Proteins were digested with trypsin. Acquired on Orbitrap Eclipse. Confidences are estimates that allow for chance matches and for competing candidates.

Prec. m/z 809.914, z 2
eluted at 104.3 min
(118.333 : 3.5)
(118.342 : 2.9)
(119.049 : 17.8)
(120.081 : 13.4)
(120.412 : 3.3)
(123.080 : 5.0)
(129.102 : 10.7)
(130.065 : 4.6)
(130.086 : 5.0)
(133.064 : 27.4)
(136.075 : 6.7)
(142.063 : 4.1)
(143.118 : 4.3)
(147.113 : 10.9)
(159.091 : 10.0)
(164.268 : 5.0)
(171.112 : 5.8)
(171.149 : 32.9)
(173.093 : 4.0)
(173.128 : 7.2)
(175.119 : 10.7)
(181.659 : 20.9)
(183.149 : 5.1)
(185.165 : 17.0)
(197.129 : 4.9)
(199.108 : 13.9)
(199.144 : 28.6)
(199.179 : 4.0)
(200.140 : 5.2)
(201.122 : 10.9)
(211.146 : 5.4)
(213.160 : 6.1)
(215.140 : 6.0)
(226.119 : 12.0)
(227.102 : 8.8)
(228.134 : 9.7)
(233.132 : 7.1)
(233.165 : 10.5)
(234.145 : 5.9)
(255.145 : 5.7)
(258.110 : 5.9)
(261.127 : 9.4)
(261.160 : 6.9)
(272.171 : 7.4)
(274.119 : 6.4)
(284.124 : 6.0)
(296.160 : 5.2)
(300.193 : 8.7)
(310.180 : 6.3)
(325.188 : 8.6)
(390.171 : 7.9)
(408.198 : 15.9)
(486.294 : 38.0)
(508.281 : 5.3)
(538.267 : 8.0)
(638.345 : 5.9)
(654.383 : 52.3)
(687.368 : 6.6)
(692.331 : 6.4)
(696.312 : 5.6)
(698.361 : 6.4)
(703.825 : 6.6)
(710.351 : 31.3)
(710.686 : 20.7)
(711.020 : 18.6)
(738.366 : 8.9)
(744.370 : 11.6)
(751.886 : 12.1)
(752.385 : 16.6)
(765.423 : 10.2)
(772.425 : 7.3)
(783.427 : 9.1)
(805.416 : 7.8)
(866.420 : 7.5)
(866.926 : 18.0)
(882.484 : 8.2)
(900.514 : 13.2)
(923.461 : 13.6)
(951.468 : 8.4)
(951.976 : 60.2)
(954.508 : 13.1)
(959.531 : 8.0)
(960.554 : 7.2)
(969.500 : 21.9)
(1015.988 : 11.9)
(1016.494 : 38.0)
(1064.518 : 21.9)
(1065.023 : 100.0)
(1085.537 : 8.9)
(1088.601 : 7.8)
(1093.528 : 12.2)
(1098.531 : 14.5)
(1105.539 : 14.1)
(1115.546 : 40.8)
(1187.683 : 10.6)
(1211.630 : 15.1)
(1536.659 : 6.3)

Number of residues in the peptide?
Residues: 13.

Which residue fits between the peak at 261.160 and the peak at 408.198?
Peak-to-peak difference 147.038; matches methionine (M) with oxidation, residue mass 147.035.

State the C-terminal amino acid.
The residue is lysine (K).

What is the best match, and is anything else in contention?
{"LFM(+15.99)LEWEPAPLEK": 0.99}

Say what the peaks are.
147.113 y1
486.294 y4
654.383 y6
783.427 y7
969.500 y8
1211.630 y10
261.160 b2
408.198 b3
129.102 y1-H2O
130.086 y1-NH3
765.423 y7-H2O
744.370 y12-H2O++
233.165 a2
120.081 imm F
159.091 imm W

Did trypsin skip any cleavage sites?
None.

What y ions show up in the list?
y1, y4, y6, y7, y8 and y10.

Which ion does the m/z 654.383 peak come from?
Assignment for m/z 654.383: y6, i.e. the last 6 residues (PAPLEK), charge 1+.